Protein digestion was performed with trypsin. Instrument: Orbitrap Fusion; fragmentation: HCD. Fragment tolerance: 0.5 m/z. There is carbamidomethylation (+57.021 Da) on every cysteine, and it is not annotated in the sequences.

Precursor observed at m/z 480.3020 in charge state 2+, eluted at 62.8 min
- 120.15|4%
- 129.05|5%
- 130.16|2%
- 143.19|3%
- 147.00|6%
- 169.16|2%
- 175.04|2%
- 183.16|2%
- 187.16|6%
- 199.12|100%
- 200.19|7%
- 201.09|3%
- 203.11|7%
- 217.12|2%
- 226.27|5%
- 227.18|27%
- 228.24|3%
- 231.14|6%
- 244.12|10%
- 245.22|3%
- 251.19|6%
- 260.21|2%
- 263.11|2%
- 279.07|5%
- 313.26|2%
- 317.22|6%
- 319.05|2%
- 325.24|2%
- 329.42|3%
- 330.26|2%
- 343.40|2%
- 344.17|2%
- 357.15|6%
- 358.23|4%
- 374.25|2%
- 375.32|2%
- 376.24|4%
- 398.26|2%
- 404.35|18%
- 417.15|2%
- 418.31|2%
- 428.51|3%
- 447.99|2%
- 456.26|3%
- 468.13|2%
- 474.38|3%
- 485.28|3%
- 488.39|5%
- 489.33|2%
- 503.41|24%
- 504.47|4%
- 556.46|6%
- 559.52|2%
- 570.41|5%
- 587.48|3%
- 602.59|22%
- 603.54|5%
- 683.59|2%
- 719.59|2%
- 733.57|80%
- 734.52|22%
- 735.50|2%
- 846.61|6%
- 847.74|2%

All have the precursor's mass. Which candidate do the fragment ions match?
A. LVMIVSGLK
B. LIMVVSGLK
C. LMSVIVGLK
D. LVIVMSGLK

Result: B, LIMVVSGLK. Looking at matched b and y ions, we get 10 for A, 12 for B, 6 for C and 8 for D.

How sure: near certain
Ions assigned:
260.21: y2+
317.22: y3+
404.35: y4+
503.41: y5+
602.59: y6+
733.57: y7+
846.61: y8+
227.18: b2+
556.46: b5+
199.12: a2+
504.47: y5+ 13C
603.54: y6+ 13C
734.52: y7+ 13C
847.74: y8+ 13C